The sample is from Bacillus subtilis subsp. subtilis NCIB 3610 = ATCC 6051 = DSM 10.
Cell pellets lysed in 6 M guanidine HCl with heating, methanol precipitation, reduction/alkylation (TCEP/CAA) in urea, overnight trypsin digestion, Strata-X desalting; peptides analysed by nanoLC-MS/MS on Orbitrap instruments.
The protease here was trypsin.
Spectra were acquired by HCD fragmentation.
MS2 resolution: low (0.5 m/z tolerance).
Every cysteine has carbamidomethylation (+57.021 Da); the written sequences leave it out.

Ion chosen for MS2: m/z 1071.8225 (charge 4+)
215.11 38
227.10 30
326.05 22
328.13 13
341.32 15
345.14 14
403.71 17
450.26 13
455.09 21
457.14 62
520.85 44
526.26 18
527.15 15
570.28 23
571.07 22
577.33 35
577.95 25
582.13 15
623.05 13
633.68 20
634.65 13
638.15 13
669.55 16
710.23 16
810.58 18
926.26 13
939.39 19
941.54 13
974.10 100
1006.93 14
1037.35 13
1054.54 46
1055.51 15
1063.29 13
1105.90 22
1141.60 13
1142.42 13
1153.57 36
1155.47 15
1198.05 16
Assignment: TIIEKENPDLIVPEVEAIATDELLKLEEEGFHVIPNAR 90%
Calculated monoisotopic mass: 4283.2577 Da
Error: +0.7 ppm
Share of listed intensity explained: 45%
Bond coverage: 10 of 37
Residues the ladder does not order: T1-I2, E4-D9, E14-A17, I18-F31, H32-V33, I34-R38
Fragment annotation:
215.11 38 b2
227.10 30 ?
326.05 22 ?
328.13 13 b3
341.32 15 ?
345.14 14 ?
403.71 17 y7 2+
450.26 13 ?
455.09 21 ?
457.14 62 y4 or b4
520.85 44 b9 2+
526.26 18 ?
527.15 15 ?
570.28 23 y5
571.07 22 ?
577.33 35 b10 2+
577.95 25 ?
582.13 15 ?
623.05 13 ?
633.68 20 ?
634.65 13 ?
638.15 13 ?
669.55 16 ?
710.23 16 ?
810.58 18 ?
926.26 13 ?
939.39 19 ?
941.54 13 y25 3+
974.10 100 y26 3+
1006.93 14 y27 3+
1037.35 13 ?
1054.54 46 ?
1055.51 15 ?
1063.29 13 ?
1105.90 22 ?
1141.60 13 ?
1142.42 13 ?
1153.57 36 b10
1155.47 15 ?
1198.05 16 y21 2+